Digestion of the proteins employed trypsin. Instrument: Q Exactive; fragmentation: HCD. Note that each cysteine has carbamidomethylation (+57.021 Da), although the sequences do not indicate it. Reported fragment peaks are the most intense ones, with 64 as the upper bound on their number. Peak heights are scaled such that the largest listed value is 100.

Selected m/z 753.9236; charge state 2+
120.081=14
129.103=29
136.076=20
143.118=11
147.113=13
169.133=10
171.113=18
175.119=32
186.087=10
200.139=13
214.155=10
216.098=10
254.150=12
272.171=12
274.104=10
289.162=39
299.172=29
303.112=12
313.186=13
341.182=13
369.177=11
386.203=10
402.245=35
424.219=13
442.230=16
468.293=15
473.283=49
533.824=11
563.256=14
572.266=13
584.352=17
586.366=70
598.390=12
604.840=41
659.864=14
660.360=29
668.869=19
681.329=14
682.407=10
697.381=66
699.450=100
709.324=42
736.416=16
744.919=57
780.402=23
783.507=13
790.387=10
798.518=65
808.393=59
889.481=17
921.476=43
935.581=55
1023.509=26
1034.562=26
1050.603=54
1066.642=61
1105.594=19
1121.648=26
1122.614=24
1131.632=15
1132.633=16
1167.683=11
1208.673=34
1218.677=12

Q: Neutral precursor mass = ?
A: 1505.833 Da, i.e. (m/z − 1.00728) × 2.

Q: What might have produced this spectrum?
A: LGQSADHVILALGGR
Match probability: 0.99
Alternatives: nothing close

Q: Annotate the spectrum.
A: y7+ = 699.450, y6+ = 586.366, y14++ = 697.381, y8+ = 798.518, b8+ = 808.393, prec-H2O++ = 744.919, y9+ = 935.581, y10+ = 1050.603, y5+ = 473.283, b9+ = 921.476, b7+ = 709.324, y12++ = 604.840, y3+ = 289.162, y4+ = 402.245, y12+ = 1208.673, y1+ = 175.119, b3+ = 299.172, y13-NH3++ = 660.360, b10+ = 1034.562, y11+ = 1121.648, a8+ = 780.402, b11+ = 1105.594, y13++ = 668.869, b2+ = 171.113, y9++ = 468.293, y13-H2O++ = 659.864, a7+ = 681.329, b6+ = 572.266, b12+ = 1218.677, b4-NH3+ = 369.177, a2+ = 143.118, GQ internal = 186.087, QS internal = 216.098, SAD internal = 274.104, b8-H2O+ = 790.387, b4+ = 386.203

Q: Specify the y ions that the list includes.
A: y1, y3, y4, y5, y6, y7, y8, y9, y10, y11, y12, y13 and y14.

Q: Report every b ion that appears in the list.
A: b2, b3, b4, b6, b7, b8, b9, b10, b11 and b12.